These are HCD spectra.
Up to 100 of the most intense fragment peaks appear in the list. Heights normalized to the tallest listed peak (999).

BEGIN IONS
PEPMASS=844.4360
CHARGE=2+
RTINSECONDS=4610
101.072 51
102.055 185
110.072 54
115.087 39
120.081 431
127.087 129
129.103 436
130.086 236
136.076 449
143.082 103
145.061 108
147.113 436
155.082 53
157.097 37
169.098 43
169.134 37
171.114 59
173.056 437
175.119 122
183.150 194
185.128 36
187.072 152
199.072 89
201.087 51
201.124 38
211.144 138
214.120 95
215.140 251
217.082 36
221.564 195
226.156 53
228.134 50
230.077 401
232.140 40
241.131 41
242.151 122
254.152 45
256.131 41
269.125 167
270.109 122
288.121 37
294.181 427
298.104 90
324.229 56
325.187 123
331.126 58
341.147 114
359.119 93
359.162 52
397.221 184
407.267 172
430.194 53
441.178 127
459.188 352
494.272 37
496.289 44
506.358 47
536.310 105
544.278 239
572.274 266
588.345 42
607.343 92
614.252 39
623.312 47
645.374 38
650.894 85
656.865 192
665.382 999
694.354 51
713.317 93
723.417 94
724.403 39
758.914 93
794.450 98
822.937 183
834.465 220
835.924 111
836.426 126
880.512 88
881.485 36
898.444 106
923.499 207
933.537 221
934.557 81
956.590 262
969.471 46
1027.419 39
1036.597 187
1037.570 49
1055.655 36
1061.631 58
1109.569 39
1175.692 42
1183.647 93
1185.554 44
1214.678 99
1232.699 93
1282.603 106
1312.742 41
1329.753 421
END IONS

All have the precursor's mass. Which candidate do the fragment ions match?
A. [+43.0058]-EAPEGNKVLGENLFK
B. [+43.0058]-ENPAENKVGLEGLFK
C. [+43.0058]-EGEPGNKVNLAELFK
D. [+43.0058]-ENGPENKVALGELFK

(C)
b and y ions with a match: 5 for A, 4 for B, 16 for C and 6 for D.

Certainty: confident, 99%
Annotation:
665.382 → y12^2
173.056 → b1
147.113 → y1
129.103 → y1-H2O
120.081 → imm F
294.181 → y2
1329.753 → y12
230.077 → b2
130.086 → y1-NH3
933.537 → y8
834.465 → y7
656.865 → y12-NH3^2
102.055 → imm E
397.221 → int PGNK
407.267 → y3
269.125 → int PGN
187.072 → int GE
127.087 → int PG-CO
836.426 → precursor-NH3^2 isotope
341.147 → int GEPG
835.924 → precursor-NH3^2
145.061 → a1
536.310 → y4
1214.678 → y11-H2O
214.120 → int VN
1232.699 → y11
359.119 → b3
607.343 → y5
1061.631 → y9
331.126 → a3
155.082 → int PG
201.087 → int AE
228.134 → int NL
496.289 → int PGNKV
588.345 → y10^2
1175.692 → y10
1312.742 → y12-NH3
185.128 → int LA